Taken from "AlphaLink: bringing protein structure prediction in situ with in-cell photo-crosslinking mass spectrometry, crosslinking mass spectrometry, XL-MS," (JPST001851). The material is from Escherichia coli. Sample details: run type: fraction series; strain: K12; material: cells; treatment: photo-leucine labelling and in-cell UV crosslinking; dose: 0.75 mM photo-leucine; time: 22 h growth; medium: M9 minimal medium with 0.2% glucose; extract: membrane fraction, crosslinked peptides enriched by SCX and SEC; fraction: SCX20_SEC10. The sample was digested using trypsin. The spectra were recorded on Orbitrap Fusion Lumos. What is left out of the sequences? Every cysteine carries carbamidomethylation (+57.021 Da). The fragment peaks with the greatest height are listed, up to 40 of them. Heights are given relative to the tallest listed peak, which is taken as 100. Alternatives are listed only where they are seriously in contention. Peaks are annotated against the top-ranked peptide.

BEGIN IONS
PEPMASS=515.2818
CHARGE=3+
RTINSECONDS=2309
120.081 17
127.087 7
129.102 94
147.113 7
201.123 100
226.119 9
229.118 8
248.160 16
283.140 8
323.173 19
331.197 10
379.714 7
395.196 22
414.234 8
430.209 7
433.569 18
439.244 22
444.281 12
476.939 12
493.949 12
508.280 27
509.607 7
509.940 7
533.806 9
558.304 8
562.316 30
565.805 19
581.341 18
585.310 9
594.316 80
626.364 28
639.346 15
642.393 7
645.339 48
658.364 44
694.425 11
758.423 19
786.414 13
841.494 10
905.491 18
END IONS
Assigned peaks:
147.11: y1
248.16: y2
395.20: y3
508.28: y4
645.34: y5
323.17: y5^2
758.42: y6
379.71: y6^2
905.49: y7
565.81: y9^2
594.32: y10^2
658.36: y11^2
439.24: y11^3
476.94: y12^3
229.12: b2
414.23: b4
639.35: b6
786.41: b7
129.10: y1-H2O
331.20: y3-CH4SO
444.28: y4-CH4SO
581.34: y5-CH4SO
694.43: y6-CH4SO
841.49: y7-CH4SO
533.81: y9-CH4SO^2
562.32: y10-CH4SO^2
585.31: y10-H2O^2
626.36: y11-CH4SO^2
201.12: a2
493.95: p-CH4SO^3
509.61: p-NH3^3
226.12: int(PQ)
283.14: int(GPQ)
430.21: int(GPQF)
120.08: immonium F
509.94: p-NH3^3 M+1
Best hit: DLKGPQFLHIM[Oxidation]TK
Posterior probability: 99%
Mods: oxidation on M11
Molecular formula: C70H114N18O19S
Precursor mass error: +0.5 ppm
Source protein: 1-deoxy-D-xylulose-5-phosphate synthase (dxs, Q8XE76)
Location: 271-283
Taxon: Escherichia coli
Order not fixed by the main ion series: P5-Q6